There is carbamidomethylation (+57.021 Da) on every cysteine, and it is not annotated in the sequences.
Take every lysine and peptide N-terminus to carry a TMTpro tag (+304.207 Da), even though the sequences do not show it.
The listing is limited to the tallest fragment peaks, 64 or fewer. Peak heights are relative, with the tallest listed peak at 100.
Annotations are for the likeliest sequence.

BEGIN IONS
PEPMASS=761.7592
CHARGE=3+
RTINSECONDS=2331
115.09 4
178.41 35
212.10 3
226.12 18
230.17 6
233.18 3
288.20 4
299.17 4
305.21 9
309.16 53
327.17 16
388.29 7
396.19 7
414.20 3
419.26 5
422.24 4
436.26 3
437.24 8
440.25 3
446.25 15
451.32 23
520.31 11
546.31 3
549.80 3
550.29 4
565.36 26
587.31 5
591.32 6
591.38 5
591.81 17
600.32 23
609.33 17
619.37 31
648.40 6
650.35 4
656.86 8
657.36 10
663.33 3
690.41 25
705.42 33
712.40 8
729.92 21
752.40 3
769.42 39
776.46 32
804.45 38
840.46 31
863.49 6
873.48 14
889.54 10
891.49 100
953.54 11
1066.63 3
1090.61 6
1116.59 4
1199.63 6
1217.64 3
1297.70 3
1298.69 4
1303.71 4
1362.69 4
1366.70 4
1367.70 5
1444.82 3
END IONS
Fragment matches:
int(PQ) 226.12
cleaved tag 305.21
int(PQT-H2O) 309.16
int(PQT) 327.17
int(SPQT) 414.20
b(1) 419.26
int(PQTL) 440.25
y(1) 451.32
b(2) 520.31
y(2) 565.36
a(3) 591.38
b(3) 619.37
y(3)-CH4SO 648.40
b(4) 690.41
y(4)-CH4SO 705.42
y(3) 712.40
y(4)-NH3 752.40
y(4) 769.42
a(5) 776.46
b(5) 804.45
y(5) 840.46
a(6) 863.49
b(6)-H2O 873.48
y(6)-CH4SO 889.54
b(6) 891.49
y(6) 953.54
y(7) 1066.63
b(8) 1116.59
b(9)-H2O 1199.63
b(9) 1217.64
Best candidate: NTVANSPQTLLAGM[Oxidation]NK
Match confidence: 99%
Other candidates: none found
Mods: oxidation on M14
Calculated mass: 2282.2550 Da
Precursor mass error: +0.4 ppm
From protein: ATP-binding cassette sub-family E member 1 (ABCE1, P61221)
Neutral mass: 2282.256 Da
Stretches of unproven order: P7-Q8

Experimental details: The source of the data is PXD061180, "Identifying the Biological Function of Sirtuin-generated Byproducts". The biological source of the sample is Homo sapiens. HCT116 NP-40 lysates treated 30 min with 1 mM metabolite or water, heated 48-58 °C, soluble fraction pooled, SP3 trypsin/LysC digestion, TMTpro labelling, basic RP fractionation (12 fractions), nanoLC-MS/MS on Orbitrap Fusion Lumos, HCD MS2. Recorded for this sample: strain: HCT116; material: cell lysate; extract: soluble fraction after 48-58 °C heat gradient; multiplexed treatments: water control, O-acetyl-ADP-ribose, ADP-ribose, nicotinamide, NAD, AMP (1 mM each). Proteolysis: trypsin. Acquisition details: instrument Orbitrap Fusion Lumos, fragmentation HCD.